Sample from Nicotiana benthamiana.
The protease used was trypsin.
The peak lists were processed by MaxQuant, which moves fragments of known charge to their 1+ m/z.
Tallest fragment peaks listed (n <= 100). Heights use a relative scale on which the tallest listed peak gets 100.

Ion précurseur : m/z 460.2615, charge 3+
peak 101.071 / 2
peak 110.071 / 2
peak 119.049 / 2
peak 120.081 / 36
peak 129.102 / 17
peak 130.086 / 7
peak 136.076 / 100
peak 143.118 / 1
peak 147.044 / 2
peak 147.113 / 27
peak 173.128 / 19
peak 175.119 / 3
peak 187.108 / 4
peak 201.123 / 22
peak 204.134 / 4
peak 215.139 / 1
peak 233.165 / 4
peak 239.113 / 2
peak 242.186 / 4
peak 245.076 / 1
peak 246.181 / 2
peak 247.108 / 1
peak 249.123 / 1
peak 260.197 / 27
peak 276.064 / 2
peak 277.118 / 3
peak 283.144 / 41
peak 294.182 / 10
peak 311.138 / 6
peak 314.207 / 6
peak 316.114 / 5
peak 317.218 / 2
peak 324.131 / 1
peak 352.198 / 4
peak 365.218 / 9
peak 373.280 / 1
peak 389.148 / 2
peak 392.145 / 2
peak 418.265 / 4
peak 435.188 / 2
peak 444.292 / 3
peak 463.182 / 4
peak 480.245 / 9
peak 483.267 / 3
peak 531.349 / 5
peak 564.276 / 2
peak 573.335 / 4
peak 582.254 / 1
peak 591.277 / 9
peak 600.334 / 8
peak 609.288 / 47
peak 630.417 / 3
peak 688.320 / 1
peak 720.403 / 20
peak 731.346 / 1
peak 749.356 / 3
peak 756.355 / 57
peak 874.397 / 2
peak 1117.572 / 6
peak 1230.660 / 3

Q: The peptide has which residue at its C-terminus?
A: Lysine (K)

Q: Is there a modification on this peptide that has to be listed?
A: No, there is none to report.

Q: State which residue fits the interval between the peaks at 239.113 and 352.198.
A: The observed gap, 113.085, agrees with the residue mass of leucine or isoleucine (L/I), 113.084.

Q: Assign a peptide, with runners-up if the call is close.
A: HTLPDGQVITIGK
Confidence in the match: 99%

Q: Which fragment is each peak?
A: {"y1": 147.113, "y4-NH3++": 201.123, "y1-H2O": 129.102, "y1-NH3": 130.086, "y5": 531.349, "y4": 418.265, "y2-NH3": 187.108, "b3": 352.198, "y2": 204.134, "b7": 749.356, "y6": 630.417, "y3": 317.218, "b2": 239.113, "b5": 564.276, "imm(H)": 110.071, "imm(Q)": 101.071, "b7-H2O": 731.346}

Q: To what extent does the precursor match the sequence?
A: Taking 460.2611 as the calculated m/z, the error equals +0.8 ppm.